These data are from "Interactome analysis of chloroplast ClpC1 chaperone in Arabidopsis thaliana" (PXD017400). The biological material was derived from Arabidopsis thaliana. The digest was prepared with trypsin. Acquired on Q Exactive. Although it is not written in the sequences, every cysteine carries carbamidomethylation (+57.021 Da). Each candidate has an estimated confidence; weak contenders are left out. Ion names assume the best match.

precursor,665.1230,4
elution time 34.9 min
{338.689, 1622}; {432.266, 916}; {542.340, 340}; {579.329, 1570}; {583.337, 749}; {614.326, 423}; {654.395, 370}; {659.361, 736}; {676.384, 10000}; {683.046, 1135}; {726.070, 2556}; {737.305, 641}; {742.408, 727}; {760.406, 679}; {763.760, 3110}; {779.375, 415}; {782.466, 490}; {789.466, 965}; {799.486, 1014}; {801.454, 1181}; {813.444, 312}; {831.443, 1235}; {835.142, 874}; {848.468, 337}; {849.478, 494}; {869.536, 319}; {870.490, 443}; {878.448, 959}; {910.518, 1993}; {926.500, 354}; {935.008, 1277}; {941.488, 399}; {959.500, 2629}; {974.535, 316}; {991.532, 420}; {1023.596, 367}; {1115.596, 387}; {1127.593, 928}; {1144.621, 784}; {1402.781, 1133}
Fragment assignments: y6++ at 338.689 | b5 at 542.340 | y5 at 579.329 | int(PAKPIF) at 654.395 | y6-NH3 at 659.361 | y6 at 676.384 | b7 at 760.406 | y7 at 789.466 | y15++ at 801.454 | b8-H2O at 813.444 | b8 at 831.443 | b18-NH3++ at 926.500 | b18++ at 935.008 | b9-H2O at 941.488 | b9 at 959.500 | y9 at 974.535 | b19++ at 991.532 | b11 at 1127.593 | y13 at 1402.781
Possible identities:
1) KVNVTMSAQPAKPIFAGQLPFGLSR | strong
Modifications: none
Formula: C121H197N33O32S
Precursor error: +4.0 ppm
Intensity explained: 58%
Bond coverage: 11 of 24
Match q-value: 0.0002
Source protein: Fe-S cluster assembly factor HCF101, chloroplastic (HCF101, Q6STH5)
Species: Arabidopsis thaliana
Neutral mass: 2656.463 Da
Residues the ladder does not order: K1-T5, M6-S7, P13-A16, G17-Q18, F21-R25